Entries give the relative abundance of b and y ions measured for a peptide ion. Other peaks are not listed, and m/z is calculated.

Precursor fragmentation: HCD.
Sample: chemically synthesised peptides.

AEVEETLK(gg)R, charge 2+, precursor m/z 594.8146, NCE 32
175.119 16 y1+
201.087 100 b2+
300.155 18 b3+
417.257 17 y2+
429.198 6 b4+
445.241 3 y6++
494.775 10 y7++
530.341 21 y3+
558.241 1 b5+
631.389 49 y4+
659.288 1 b6+
760.431 72 y5+
889.474 86 y6+
988.542 41 y7+

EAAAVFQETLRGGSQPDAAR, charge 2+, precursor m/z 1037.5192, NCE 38
175.119 45 y1+
201.087 10 b2+
246.156 6 y2+
272.124 34 b3+
317.193 100 y3+
343.161 30 b4+
432.220 1 y4+
442.230 11 b5+
529.273 16 y5+
564.299 3 y11++
589.298 1 b6+
614.823 12 y12++
657.331 4 y6+
679.345 4 y13++
744.363 3 y7+
801.385 6 y8+
816.908 3 y15++
858.406 27 y9+
866.442 2 y16++
901.961 1 y17++
937.479 4 y18++
972.998 10 y19++
1014.508 1 y10+
1216.632 3 b11+
1417.707 2 b14+
1545.766 5 b15+
1757.845 13 b17+

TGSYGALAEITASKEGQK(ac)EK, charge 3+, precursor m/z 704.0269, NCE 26
147.113 1 y1+
159.076 11 b2+
246.108 12 b3+
466.193 1 b5+
574.301 4 y10++
630.843 6 y11++
631.341 1 y5+
650.314 1 b7+
695.365 11 y12++
730.883 33 y13++
760.384 2 y6+
787.425 32 y14++
822.944 20 y15++
851.455 100 y16++
888.479 3 y7+
932.986 40 y17++
975.511 4 y8+
976.502 33 y18++
1005.013 14 y19++
1046.548 2 y9+
1147.595 8 y10+
1260.679 3 y11+

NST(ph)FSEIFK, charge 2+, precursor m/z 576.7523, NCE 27
147.113 31 y1+
202.082 42 b2+
294.181 29 y2+
383.096 25 b3+
407.265 12 y3+
536.308 13 y4+
623.340 87 y5+
770.408 100 y6+
951.422 27 y7+
1038.454 9 y8+

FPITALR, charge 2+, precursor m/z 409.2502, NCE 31
175.119 13 y1+
245.128 11 b2+
288.203 3 y2+
335.716 35 y6++
359.240 9 y3+
460.288 100 y4+
573.372 77 y5+
670.425 37 y6+

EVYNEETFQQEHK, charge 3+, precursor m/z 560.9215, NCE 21
229.118 8 b2+
408.704 2 y6++
459.227 6 y7++
523.749 19 y8++
541.273 2 y4+
588.270 36 y9++
645.291 86 y10++
669.331 2 y5+
726.823 100 y11++
776.357 2 y12++
816.400 1 y6+
917.448 2 y7+

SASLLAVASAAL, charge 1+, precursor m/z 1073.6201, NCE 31
132.102 1 y1+
159.076 4 b2+
203.139 4 y2+
246.108 11 b3+
274.176 2 y3+
359.193 32 b4+
361.208 3 y4+
472.277 42 b5+
531.314 4 y6+
543.314 100 b6+
642.382 49 b7+
713.419 27 b8+
800.451 11 b9+
871.488 4 b10+
942.525 5 b11+

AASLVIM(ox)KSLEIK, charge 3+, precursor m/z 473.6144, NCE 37
143.081 100 b2+
147.113 75 y1+
230.114 18 b3+
260.197 89 y2+
359.229 3 y6++
389.239 15 y3+
432.747 28 y7++
459.260 3 b9++
489.289 35 y8++
502.324 17 y4+
538.823 22 y9++
589.356 58 y5+
595.365 4 y10++
638.881 7 y11++
702.385 1 b7+
717.451 53 y6+
864.486 39 y7+
977.570 29 y8+
1076.638 10 y9+

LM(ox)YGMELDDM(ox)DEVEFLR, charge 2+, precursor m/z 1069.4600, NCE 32
175.119 48 y1+
261.127 100 b2+
288.203 20 y2+
424.190 12 b3+
435.271 52 y3+
481.212 12 b4+
564.314 50 y4+
663.382 39 y5+
792.425 61 y6+
907.452 34 y7+
1054.487 34 y8+
1169.514 38 y9+
1284.541 63 y10+
1397.625 64 y11+
1526.668 25 y12+
1657.708 11 y13+
1714.730 12 y14+
1877.793 20 y15+

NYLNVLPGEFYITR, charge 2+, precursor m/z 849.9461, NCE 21
276.167 2 y2+
278.114 17 b2+
389.251 2 y3+
391.198 22 b3+
505.241 14 b4+
552.314 2 y4+
604.309 42 b5+
699.382 3 y5+
711.393 5 y12++
717.393 28 b6+
885.446 3 y7+
982.499 100 y8+
1095.583 41 y9+
1194.652 8 y10+
1308.695 16 y11+
1421.779 4 y12+

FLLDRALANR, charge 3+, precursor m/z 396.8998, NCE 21
261.160 6 b2+
350.714 2 y6++
360.199 1 y3+
408.228 6 y7++
464.770 100 y8++
521.312 25 y9++

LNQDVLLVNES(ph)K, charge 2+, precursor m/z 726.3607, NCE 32
147.113 80 y1+
228.134 71 b2+
314.111 31 y2+
356.193 26 b3+
471.220 40 b4+
557.197 69 y4+
570.288 28 b5+
656.265 52 y5+
769.349 70 y6+
882.433 100 y7+
981.502 38 y8+
1096.529 52 y9+